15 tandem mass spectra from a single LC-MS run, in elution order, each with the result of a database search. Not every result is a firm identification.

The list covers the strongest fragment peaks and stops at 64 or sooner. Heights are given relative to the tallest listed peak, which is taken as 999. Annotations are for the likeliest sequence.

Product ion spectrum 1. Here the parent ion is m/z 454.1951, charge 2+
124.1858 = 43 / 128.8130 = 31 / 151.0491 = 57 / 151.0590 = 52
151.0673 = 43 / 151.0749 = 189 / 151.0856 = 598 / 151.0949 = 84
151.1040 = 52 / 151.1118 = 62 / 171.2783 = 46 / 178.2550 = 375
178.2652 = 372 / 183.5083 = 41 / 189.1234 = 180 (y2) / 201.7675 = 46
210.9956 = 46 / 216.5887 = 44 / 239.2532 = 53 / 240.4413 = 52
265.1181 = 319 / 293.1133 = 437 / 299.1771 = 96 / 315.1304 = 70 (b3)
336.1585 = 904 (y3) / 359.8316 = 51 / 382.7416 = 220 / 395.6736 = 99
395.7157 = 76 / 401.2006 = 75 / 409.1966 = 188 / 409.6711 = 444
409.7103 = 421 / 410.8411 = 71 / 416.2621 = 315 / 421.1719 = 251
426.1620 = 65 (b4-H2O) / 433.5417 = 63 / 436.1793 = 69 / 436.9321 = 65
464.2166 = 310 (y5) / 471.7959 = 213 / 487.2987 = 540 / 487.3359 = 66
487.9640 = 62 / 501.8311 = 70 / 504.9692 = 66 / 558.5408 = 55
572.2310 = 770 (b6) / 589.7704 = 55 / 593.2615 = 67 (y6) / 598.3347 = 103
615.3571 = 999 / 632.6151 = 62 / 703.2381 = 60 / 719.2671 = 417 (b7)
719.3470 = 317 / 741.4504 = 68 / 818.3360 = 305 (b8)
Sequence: GEQEGAM[Oxidation]VA (prob. 0.99)
Molecular formula: C35H58N10O16S; Calculated monoisotopic mass: 906.3753 Da; From protein: Heterogeneous nuclear ribonucleoprotein D0 (HNRNPD, Q14103)
Another precursor seems to contribute: YEQAARVA (2+), giving b2 293.1133, y4 416.2621, b3 421.1719, y5 487.2987, y6 615.3571, b6 719.3470

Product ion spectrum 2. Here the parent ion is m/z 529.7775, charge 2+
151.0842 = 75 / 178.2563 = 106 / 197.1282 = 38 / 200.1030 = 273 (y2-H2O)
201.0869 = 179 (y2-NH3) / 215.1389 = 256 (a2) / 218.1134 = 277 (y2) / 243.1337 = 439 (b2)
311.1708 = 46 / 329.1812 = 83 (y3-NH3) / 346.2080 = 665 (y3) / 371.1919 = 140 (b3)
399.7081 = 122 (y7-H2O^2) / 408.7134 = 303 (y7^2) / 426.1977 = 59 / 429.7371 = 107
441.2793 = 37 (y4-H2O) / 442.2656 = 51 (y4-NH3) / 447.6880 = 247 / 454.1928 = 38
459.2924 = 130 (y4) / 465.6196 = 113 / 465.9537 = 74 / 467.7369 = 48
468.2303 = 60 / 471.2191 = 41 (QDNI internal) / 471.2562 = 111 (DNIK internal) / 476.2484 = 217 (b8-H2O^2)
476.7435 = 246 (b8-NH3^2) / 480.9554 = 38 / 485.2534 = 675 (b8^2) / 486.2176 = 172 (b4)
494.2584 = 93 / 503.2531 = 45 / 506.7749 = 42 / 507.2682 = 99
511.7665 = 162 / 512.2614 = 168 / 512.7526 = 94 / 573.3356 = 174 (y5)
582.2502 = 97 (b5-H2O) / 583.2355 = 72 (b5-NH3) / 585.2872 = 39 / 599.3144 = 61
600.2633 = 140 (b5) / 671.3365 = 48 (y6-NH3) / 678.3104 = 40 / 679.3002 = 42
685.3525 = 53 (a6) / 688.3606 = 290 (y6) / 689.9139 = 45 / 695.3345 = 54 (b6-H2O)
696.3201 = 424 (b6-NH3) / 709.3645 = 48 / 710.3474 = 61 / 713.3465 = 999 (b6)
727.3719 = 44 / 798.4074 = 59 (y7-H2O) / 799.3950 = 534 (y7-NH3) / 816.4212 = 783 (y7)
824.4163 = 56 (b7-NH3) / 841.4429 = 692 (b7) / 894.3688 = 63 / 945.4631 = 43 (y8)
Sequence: LEQDNIKQA (prob. 0.99)
Molecular formula: C44H75N13O17; Calculated monoisotopic mass: 1057.5404 Da; From protein: General transcription factor 3C polypeptide 3 (GTF3C3, Q9Y5Q9)

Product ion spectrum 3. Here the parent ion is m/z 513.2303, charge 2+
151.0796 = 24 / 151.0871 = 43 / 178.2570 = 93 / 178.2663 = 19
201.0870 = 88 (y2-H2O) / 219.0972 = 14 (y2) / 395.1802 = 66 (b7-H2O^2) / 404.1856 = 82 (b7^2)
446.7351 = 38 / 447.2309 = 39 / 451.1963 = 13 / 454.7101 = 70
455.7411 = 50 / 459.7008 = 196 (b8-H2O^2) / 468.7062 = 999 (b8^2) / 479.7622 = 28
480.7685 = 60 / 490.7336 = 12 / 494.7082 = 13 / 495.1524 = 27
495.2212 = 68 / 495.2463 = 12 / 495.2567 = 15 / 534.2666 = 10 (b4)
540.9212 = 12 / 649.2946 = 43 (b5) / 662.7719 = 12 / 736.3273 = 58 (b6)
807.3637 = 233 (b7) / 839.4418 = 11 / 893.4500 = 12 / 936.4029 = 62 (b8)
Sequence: REFTDSAEA (prob. 0.99)
Molecular formula: C42H64N12O18; Calculated monoisotopic mass: 1024.4462 Da; From protein: N-acetylneuraminate lyase (NPL, Q9BXD5)

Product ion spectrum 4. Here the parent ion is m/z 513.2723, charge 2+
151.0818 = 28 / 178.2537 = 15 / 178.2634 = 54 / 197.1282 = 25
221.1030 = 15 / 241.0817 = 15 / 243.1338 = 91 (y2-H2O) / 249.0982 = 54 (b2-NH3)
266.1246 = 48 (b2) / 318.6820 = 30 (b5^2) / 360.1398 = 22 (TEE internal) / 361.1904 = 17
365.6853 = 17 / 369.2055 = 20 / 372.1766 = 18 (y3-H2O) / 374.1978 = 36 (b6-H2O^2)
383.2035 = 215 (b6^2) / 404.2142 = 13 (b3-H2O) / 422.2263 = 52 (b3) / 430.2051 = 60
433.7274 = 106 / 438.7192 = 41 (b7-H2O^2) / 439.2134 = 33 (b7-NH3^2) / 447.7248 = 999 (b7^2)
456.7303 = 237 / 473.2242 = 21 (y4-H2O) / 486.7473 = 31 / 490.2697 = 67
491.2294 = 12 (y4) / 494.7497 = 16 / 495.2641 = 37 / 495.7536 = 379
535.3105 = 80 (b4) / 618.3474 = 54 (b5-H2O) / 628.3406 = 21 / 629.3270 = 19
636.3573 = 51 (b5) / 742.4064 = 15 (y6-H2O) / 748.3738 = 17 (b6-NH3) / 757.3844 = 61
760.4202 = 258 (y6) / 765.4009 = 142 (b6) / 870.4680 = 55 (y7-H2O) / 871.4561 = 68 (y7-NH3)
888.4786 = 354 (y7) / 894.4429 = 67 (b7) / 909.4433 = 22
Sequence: HQRITEEL (prob. 0.99)
Molecular formula: C43H72N14O15; Calculated monoisotopic mass: 1024.5302 Da; From protein: Interferon-induced GTP-binding protein Mx1 (MX1, P20591)

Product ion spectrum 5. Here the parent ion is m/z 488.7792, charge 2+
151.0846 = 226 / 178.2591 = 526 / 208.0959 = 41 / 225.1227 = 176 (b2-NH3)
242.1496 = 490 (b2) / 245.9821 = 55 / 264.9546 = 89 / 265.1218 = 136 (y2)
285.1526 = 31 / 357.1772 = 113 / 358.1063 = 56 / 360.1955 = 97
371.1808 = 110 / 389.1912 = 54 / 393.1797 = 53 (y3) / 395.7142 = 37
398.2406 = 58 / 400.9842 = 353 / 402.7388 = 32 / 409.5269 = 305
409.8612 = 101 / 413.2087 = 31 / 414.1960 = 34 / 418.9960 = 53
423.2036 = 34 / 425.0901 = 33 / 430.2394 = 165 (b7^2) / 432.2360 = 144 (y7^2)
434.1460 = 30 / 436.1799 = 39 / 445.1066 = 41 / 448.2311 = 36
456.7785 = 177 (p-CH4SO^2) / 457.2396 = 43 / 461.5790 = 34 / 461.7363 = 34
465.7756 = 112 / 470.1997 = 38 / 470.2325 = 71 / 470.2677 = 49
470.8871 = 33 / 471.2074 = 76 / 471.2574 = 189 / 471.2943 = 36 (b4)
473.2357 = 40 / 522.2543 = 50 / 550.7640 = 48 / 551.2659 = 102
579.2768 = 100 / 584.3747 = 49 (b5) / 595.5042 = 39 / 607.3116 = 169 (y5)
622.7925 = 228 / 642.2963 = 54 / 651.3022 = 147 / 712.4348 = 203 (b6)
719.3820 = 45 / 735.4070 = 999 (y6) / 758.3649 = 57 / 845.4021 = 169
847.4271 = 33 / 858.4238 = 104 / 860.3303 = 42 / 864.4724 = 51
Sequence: IQKTIQM[Oxidation]V (prob. 0.99)
Molecular formula: C42H77N11O13S; Calculated monoisotopic mass: 975.5423 Da; From protein: Tyrosine-protein phosphatase non-receptor type 6 (PTPN6, P29350)

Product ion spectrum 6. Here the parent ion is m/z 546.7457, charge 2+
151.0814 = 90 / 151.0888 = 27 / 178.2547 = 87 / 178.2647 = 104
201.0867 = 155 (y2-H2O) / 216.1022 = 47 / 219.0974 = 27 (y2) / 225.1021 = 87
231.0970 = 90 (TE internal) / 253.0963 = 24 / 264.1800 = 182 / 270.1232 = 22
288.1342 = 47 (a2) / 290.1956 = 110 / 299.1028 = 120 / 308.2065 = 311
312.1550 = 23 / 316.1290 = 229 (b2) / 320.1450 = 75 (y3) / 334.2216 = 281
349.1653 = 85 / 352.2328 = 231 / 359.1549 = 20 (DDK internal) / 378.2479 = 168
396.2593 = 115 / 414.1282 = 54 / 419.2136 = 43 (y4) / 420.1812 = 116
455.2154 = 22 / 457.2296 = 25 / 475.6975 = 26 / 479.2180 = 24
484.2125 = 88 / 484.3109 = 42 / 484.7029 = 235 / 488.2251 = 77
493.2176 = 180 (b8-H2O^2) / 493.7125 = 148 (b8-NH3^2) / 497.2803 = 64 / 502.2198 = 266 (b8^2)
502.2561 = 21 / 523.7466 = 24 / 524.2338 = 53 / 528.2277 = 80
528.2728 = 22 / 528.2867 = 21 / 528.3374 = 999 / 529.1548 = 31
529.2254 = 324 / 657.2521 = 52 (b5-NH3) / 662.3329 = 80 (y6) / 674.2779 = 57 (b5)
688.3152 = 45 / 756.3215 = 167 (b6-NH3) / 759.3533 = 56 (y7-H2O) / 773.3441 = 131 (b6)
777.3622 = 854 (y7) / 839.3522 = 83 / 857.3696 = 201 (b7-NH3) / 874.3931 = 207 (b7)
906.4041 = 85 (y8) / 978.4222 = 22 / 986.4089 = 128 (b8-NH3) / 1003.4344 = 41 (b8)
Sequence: WEDDKVTEA (prob. 0.99)
Molecular formula: C47H69N11O19; Calculated monoisotopic mass: 1091.4771 Da; From protein: UBX domain-containing protein 4 (UBXN4, Q92575)

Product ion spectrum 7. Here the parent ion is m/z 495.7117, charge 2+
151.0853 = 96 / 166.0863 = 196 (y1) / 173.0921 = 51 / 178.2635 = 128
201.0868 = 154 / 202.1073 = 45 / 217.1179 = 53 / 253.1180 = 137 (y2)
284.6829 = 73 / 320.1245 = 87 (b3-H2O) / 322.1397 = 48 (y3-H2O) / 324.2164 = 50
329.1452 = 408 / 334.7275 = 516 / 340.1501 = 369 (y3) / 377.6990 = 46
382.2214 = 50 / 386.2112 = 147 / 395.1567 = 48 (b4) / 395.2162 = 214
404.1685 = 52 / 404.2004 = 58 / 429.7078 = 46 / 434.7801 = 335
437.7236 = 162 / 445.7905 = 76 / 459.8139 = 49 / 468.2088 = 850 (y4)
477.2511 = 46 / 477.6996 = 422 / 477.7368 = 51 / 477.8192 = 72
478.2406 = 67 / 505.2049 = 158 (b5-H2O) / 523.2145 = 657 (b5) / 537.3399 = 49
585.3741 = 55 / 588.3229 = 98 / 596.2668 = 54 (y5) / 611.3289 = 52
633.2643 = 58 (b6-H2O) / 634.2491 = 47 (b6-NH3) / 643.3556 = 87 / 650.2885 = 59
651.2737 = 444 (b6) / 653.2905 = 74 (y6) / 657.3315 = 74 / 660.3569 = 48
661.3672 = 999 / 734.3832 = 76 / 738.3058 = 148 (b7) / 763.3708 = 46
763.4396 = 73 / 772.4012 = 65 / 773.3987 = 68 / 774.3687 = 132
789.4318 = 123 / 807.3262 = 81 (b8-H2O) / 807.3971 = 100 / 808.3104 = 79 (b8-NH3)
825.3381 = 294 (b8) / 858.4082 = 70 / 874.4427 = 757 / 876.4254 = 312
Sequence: SSYGQQSSF (prob. 0.99)
Molecular formula: C42H59N11O17; Calculated monoisotopic mass: 989.4090 Da; From protein: RNA-binding protein EWS (EWSR1, Q01844)
Another precursor seems to contribute: AEQPPHLTP (2+), giving b2 201.0868, y2 217.1179, b3 329.1452, y6 661.3672, b7 773.3987, b8 874.4427

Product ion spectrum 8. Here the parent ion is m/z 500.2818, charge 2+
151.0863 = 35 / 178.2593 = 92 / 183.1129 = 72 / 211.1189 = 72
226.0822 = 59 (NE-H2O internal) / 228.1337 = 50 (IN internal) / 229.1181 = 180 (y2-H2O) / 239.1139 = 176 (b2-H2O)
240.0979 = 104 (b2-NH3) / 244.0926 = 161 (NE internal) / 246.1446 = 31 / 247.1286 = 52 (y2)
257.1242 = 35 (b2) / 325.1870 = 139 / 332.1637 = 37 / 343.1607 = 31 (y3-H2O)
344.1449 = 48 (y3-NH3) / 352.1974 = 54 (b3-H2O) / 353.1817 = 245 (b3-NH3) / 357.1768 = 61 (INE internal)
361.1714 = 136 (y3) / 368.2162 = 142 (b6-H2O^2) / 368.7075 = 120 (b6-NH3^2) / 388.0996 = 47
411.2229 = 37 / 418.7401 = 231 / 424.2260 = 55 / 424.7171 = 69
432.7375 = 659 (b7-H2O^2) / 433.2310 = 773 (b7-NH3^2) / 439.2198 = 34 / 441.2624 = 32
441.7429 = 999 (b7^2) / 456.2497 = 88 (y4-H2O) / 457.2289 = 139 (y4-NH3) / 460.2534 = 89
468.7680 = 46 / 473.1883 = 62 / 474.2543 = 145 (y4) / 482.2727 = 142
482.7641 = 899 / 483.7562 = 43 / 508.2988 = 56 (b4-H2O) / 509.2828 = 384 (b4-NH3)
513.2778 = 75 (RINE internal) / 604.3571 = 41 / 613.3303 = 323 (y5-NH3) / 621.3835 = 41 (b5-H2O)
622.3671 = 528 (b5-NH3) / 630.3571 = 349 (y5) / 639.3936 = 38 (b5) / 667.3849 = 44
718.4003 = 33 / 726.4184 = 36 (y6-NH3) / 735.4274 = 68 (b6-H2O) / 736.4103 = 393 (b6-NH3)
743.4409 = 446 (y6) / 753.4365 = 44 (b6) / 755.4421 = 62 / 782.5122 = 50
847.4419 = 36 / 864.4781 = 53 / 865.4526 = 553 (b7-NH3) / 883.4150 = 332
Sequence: QQIRINEV (prob. 0.99)
Molecular formula: C42H74N14O14; Calculated monoisotopic mass: 998.5509 Da; From protein: Twinfilin-2 (TWF2, Q6IBS0)

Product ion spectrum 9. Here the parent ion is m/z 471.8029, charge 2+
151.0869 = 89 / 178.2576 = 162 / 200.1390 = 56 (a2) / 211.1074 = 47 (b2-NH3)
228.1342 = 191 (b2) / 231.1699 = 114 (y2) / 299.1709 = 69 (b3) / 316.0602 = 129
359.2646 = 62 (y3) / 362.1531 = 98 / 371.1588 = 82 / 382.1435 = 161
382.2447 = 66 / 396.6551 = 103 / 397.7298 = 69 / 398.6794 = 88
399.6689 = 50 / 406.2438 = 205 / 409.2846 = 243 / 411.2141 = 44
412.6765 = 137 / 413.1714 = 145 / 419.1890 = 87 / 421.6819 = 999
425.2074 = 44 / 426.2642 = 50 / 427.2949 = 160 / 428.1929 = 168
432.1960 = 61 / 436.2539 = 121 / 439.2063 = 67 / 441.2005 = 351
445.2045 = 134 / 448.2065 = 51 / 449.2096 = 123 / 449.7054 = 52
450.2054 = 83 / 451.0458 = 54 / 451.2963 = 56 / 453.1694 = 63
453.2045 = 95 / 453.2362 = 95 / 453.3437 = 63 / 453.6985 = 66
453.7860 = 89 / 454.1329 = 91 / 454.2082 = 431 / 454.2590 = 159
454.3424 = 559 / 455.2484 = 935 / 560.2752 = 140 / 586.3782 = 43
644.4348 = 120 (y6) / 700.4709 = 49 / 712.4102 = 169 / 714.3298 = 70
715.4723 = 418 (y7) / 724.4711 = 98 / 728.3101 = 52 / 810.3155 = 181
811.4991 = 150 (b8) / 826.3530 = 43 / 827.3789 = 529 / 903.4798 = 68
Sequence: VQASVVKVL (prob. 0.90)
Molecular formula: C43H79N11O12; Calculated monoisotopic mass: 941.5910 Da; From protein: Treacle protein (TCOF1, Q13428)

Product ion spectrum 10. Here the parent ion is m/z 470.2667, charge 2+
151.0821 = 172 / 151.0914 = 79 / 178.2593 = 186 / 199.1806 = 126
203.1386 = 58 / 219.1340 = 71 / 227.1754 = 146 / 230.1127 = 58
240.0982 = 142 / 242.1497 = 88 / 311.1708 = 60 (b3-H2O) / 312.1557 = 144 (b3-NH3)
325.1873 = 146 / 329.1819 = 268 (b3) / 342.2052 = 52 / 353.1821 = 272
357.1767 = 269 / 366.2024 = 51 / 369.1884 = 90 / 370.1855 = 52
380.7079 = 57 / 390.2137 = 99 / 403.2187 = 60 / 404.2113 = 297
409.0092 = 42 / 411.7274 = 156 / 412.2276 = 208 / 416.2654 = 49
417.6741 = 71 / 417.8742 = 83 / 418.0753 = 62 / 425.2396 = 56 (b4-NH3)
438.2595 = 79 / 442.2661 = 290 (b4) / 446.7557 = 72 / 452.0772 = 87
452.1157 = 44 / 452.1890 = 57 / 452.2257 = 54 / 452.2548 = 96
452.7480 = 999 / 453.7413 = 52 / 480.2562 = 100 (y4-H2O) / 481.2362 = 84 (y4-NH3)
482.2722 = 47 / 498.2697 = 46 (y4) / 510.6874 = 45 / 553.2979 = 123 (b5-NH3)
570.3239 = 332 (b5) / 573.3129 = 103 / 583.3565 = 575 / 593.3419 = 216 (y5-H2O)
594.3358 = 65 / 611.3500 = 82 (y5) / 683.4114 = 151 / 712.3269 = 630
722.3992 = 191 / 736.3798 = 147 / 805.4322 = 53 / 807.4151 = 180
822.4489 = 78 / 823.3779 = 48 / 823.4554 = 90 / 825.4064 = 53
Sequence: AKELQTLH (prob. 0.55)
Another precursor seems to contribute: ILDDIGHGV (2+), giving b2 227.1754, b3 342.2052, y4 369.1884, y5 482.2722, y7 712.3269, y8 825.4064

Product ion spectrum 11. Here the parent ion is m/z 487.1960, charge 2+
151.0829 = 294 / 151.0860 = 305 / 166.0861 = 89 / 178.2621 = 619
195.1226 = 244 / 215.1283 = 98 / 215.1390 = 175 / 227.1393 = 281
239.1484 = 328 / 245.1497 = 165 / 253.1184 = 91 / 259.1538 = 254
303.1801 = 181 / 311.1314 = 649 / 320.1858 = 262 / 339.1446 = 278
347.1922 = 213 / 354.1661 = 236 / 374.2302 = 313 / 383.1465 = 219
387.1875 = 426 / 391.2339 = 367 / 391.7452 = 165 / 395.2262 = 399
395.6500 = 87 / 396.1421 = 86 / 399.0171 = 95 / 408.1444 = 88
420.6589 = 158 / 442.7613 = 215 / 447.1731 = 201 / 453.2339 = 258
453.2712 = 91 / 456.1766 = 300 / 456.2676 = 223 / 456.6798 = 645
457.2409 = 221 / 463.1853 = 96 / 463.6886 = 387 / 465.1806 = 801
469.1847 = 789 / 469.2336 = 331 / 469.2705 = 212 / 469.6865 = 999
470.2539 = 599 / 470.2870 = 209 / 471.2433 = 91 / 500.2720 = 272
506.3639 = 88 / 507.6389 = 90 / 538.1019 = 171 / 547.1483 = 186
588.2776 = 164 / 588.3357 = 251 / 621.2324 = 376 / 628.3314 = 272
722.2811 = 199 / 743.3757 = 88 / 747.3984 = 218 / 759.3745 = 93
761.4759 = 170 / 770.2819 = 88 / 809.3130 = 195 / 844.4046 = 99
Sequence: no reliable match

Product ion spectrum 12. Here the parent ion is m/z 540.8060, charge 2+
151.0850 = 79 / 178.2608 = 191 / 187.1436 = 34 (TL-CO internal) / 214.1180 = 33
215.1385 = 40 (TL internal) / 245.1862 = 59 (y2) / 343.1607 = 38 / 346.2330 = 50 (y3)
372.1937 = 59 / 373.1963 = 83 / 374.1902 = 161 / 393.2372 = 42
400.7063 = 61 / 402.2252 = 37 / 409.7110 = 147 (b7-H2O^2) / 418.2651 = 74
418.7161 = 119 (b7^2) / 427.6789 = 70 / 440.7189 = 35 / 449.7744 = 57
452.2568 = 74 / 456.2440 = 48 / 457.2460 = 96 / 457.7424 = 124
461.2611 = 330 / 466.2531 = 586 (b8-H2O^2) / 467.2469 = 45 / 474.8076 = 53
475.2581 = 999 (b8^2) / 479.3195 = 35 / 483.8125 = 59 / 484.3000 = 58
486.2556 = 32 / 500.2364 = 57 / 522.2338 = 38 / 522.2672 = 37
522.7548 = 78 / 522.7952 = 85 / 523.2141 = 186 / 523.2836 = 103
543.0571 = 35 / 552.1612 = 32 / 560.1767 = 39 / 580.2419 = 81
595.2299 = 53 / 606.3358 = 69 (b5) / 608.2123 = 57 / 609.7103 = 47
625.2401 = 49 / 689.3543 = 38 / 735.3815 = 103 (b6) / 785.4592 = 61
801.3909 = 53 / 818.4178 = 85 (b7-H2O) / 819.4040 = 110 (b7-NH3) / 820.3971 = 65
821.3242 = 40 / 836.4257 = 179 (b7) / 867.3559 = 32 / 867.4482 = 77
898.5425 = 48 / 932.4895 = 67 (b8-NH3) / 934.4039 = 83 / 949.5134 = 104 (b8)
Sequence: QQHVIETLI (prob. 0.65)

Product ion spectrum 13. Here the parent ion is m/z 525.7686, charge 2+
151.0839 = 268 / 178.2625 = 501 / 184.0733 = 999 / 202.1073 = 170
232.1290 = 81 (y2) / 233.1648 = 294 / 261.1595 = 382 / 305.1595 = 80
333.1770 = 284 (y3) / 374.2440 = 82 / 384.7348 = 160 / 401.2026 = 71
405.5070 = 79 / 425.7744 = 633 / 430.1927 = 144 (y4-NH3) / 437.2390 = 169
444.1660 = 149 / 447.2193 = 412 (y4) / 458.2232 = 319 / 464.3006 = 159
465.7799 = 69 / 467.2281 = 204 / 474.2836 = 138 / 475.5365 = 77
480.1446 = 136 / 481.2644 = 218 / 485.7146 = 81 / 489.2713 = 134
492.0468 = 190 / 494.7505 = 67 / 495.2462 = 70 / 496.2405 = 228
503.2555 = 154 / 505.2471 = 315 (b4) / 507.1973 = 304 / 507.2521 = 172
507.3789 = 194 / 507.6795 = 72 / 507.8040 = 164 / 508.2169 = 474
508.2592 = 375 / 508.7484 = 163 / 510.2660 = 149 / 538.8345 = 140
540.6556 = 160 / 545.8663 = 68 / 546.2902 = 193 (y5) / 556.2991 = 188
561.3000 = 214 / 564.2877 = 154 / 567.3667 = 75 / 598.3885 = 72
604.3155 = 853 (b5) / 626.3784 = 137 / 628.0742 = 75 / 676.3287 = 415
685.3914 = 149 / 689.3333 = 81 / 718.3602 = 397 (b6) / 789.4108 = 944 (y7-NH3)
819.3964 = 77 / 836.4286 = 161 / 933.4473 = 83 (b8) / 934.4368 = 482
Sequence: PM[Oxidation]FIVNTNV (prob. 0.99)
Molecular formula: C47H75N11O14S; Calculated monoisotopic mass: 1049.5216 Da; From protein: Macrophage migration inhibitory factor (MIF, P14174)
Another precursor seems to contribute: FLLDGSERL (2+), giving b2 261.1595, b3 374.2440, b4 489.2713, y5 561.3000, y6 676.3287

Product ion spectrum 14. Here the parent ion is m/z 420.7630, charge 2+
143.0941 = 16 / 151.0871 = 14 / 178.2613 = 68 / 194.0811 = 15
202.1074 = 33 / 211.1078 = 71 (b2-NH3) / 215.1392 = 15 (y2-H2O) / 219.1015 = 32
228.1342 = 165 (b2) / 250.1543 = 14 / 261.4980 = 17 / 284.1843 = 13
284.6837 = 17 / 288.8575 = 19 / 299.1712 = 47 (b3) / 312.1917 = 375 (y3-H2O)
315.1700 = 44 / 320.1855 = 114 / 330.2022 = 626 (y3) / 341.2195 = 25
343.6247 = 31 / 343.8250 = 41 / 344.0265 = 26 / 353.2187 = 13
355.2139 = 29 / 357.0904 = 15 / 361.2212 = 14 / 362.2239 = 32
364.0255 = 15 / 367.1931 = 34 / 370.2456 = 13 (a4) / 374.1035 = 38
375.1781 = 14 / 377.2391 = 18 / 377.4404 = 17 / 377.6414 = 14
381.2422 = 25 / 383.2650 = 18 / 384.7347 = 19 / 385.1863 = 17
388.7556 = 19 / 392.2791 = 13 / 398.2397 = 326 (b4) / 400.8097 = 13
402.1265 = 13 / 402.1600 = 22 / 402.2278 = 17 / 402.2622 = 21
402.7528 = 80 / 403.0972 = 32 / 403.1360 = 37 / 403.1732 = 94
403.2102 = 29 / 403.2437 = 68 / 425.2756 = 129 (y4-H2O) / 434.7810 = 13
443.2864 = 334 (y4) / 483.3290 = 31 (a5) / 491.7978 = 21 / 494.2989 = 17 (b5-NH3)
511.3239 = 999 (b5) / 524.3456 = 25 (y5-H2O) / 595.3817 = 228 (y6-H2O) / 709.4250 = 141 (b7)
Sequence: VQAVIPTI (prob. 0.99)
Molecular formula: C39H69N9O11; Calculated monoisotopic mass: 839.5117 Da; From protein: Ubiquitin-like-conjugating enzyme ATG3 (ATG3, Q9NT62)

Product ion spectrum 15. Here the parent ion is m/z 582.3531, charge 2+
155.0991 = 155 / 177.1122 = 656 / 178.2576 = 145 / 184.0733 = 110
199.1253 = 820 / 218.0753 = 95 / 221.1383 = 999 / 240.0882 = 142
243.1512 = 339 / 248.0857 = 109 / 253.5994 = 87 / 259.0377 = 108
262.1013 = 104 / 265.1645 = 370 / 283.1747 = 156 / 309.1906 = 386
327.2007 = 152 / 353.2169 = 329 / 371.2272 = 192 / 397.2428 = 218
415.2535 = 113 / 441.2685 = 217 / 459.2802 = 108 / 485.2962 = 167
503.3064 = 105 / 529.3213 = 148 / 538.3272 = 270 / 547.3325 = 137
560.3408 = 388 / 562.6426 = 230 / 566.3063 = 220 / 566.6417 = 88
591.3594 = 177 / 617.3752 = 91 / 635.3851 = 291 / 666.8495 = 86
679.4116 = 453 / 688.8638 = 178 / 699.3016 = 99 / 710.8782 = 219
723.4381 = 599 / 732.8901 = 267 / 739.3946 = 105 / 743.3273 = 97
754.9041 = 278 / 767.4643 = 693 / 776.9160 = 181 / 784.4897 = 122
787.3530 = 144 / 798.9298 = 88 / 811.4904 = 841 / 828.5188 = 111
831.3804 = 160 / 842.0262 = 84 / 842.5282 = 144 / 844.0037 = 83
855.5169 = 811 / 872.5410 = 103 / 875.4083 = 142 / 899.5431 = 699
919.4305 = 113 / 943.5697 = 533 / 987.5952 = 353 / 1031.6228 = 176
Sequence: unidentified

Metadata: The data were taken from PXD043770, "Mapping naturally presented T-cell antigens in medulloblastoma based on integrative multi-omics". Species sampled: Homo sapiens. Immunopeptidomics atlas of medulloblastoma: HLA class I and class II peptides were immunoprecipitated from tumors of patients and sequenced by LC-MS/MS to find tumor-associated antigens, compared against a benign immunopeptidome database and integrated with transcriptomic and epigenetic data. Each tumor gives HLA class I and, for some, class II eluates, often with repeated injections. Sample details: material: brain tumor tissue; clinical group: medulloblastoma; extract: HLA class I immunoprecipitation (W6/32). Keep in mind that nobody digested this sample with a protease before measuring it. Mass spectrometer Orbitrap Fusion Lumos, fragmentation CID.